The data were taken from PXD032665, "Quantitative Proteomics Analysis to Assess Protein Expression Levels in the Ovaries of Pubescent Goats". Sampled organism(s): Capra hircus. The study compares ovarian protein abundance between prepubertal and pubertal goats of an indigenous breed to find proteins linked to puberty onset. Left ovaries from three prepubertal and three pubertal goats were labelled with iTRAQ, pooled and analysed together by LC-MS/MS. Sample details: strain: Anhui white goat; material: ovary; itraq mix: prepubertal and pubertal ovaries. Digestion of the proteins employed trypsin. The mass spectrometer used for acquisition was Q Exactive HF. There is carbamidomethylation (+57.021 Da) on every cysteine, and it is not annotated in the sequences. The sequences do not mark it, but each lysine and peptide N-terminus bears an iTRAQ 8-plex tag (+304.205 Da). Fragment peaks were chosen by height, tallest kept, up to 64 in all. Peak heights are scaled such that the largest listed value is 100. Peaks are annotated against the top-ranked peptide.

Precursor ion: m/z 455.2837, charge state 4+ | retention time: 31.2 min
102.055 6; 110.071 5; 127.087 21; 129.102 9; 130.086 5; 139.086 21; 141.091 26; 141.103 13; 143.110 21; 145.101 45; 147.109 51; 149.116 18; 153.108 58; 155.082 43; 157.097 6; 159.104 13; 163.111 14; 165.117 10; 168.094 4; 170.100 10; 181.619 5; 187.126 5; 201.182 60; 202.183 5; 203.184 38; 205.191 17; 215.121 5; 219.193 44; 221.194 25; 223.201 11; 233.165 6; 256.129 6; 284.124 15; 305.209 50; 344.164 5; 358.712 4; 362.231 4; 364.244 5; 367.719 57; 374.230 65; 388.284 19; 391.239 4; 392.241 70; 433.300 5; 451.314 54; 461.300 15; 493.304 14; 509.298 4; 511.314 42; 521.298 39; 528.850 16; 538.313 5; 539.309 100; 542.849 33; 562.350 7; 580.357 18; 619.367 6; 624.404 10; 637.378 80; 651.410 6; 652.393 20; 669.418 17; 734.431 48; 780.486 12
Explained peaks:
  451.314 y_1 +K
  580.357 y_2 +E
  637.378 y_3 +G
  734.431 y_4 +P
  367.719 y_4++
  392.241 b_1 +S
  539.309 b_2 +F
  652.393 b_3 +L
  542.849 b_4++ +K
  562.350 y_2-H2O
  619.367 y_3-H2O
  358.712 y_4-H2O++
  521.298 b_2-H2O
  364.244 a_1
  511.314 a_2
  624.404 a_3
  127.087 int PG-CO
  155.082 int PG
  284.124 int PGE
  102.055 immonium E
  305.209 tag ion
Top candidate: SFLKPGEK (confidence 0.99)
Mods: only the fixed ones; Molecular formula: C63[13C]21H140N19[15N]3O21; Precursor mass error: -6.7 ppm; Matched intensity: 49%; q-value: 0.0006; Protein match: Paraspeckle component 1 (PSPC1, A0A452EWV1); Protein positions: 66-73; Organism: Capra hircus; Neutral mass: 1817.106 Da; Order taken from the database: none